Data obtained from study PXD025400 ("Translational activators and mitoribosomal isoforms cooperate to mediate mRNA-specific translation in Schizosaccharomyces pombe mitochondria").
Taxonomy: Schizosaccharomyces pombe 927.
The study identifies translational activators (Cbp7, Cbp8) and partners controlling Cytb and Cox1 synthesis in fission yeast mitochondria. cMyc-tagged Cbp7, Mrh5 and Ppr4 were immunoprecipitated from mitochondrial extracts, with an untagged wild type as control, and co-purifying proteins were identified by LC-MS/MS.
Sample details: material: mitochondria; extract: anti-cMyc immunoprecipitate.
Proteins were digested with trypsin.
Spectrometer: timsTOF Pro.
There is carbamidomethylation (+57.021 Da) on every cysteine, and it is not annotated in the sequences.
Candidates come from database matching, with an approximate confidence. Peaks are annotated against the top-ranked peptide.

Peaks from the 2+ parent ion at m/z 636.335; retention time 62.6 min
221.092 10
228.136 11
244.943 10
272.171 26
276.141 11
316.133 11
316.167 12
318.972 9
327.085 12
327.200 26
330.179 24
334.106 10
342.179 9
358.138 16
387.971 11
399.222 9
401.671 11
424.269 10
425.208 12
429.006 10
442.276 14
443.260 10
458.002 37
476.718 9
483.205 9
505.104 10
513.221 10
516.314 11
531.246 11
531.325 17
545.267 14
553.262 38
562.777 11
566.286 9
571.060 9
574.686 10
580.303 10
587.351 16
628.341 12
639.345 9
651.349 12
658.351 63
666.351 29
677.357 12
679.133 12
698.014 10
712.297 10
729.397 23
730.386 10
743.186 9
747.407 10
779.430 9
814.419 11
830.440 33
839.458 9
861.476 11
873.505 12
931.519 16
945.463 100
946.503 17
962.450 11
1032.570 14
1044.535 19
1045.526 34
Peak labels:
- b(2), 228.136
- y(2), 272.171
- b(3), 327.200
- b(4)-NH3, 425.208
- y(5), 545.267
- y(6), 658.351
- y(7), 729.397
- y(8), 830.440
- y(9), 945.463
- y(10), 1044.535
First choice: NLVDTALASDPR
P(correct): 99%
Modifications: none
Molecular formula: C53H90N16O20
Theoretical neutral mass: 1270.6517 Da
Explained intensity: 32%
Bonds covered: 7 of 11
Protein match: Zuotin (zuo1, Q9Y7I8)
Location: 273-284
Species: Schizosaccharomyces pombe
Observed mass: 1270.655 Da
Order taken from the database: N1-L2, A8-D10, P11-R12